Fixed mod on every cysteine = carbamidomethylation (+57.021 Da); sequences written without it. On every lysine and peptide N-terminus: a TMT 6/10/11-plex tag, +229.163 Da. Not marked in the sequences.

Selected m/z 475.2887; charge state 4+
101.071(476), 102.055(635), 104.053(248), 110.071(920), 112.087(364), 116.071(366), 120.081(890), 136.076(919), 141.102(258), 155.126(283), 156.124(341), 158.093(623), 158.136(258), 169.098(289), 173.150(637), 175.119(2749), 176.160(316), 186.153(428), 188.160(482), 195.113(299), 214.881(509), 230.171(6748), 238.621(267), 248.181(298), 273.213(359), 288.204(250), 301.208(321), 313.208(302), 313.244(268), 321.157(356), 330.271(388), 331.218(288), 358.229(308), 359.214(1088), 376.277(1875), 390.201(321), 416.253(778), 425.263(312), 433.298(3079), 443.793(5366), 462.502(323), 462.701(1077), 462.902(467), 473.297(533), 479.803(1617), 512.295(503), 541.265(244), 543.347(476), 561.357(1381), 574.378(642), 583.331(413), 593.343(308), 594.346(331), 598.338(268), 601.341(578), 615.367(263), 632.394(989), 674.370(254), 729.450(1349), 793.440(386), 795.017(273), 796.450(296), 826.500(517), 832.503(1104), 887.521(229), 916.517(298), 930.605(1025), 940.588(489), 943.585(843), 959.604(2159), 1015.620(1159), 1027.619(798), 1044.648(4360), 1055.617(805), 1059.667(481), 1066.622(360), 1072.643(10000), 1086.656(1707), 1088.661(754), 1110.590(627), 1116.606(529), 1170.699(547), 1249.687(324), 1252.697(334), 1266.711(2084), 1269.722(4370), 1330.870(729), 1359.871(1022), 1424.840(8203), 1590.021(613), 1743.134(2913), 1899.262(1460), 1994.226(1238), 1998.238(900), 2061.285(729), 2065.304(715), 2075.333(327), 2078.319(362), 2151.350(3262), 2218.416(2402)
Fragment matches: Q immonium 101.071, E immonium 102.055, whole tag 230.171, a1+ 331.218, b1+ 359.214, y1+ 376.277, y2+ 433.298, b4++ 479.803, y3-H2O+ 543.347, y3+ 561.357, b3-H2O+ 583.331, b3+ 601.341, y4-NH3+ 615.367, y4+ 632.394, y5+ 729.450, y6+ 826.500, b4-H2O+ 940.588, a5+ 1044.648, b5-NH3+ 1055.617, b5+ 1072.643
ID: EIEKNPPAQGK
Certainty: 99%
Chemical formula: C76[13C]12H147N18[15N]3O24; Bonds covered: 9 of 10; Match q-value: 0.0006; Order not fixed by the main ion series: I2-E3

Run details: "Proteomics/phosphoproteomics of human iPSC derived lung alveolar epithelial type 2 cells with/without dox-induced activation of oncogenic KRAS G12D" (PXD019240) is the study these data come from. Sample organism: Homo sapiens. Experimental condition: strain: iPSC line with NKX2-1 GFP and SFTPC tdTomato reporters; material: iPSC-derived alveolar epithelial type 2 cells; genotype: doxycycline-inducible KRAS G12D in AAVS1; extract: whole proteome; tmt mix: doxycycline vs vehicle. Protease: trypsin. The mass spectrometer was Q Exactive HF-X. Peaks come from MaxQuant's processed lists, in which most multiply charged fragments are given as 1+.